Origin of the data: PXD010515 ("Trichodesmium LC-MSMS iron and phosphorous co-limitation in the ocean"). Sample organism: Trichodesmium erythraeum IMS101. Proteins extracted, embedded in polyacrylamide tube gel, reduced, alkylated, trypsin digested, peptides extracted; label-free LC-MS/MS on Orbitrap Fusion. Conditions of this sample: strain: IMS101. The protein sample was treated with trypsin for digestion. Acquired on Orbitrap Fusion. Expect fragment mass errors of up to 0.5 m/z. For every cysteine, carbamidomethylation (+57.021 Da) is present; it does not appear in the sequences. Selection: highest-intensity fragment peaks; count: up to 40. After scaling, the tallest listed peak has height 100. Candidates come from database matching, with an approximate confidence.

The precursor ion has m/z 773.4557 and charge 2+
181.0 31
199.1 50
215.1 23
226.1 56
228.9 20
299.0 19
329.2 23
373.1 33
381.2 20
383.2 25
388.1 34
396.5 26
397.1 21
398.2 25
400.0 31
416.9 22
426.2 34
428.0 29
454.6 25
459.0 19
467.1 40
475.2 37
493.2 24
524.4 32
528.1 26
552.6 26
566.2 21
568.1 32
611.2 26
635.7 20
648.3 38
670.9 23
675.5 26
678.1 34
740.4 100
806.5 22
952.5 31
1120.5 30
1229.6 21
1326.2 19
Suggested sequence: PTLNPAVIFGYLLK (60%)
Neutral mass: 1544.897 Da
Fragment ions: 181.0 b2-H2O | 199.1 b2 | 373.1 y3 | 398.2 a4 | 426.2 b4 | 566.2 a6 | 740.4 y6 | 806.5 b8 | 952.5 y8 | 1120.5 y10